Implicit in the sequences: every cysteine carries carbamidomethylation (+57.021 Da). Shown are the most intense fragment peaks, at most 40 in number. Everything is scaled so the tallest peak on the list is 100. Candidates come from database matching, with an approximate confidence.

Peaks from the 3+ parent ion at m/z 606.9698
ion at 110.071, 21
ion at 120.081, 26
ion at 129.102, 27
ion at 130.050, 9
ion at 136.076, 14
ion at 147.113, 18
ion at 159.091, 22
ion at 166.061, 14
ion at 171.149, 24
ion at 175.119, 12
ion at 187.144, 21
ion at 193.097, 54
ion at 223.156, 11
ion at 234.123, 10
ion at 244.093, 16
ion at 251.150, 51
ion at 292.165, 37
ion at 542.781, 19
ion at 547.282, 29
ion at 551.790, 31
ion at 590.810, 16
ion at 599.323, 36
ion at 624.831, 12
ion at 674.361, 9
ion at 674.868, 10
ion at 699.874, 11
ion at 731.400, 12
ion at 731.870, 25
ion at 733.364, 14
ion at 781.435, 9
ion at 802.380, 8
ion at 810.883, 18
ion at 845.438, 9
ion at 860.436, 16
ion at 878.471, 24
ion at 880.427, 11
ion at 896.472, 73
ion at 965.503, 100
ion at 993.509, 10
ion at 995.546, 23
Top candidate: VVNNDHFLFWGEVSR
Confidence: 0.90
Molecular formula: C84H119N23O23 | Monoisotopic mass: 1817.8849 Da | Precursor error: +1.5 ppm | Intensity explained: 21% | Cleavages seen: 6 of 14 | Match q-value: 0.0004 | Neutral mass: 1817.888 Da
Interpreted peaks: 110.071 = immonium H | 120.081 = immonium F | 159.091 = immonium W | 171.149 = a2 | 175.119 = y1 | 547.282 = y5 | 733.364 = y6 | 802.380 = y13-NH3 2+ | 810.883 = y13 2+ | 880.427 = y7 | 993.509 = y8

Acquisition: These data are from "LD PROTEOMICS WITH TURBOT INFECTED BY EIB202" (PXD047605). The origin of the sample is Scophthalmus maximus. Sample details: material: liver lipid droplets; time: 48 hours post-injection; treatment: PBS injection (control). The digestion used trypsin. The measurements used Q Exactive HF as the mass spectrometer and HCD for fragmentation.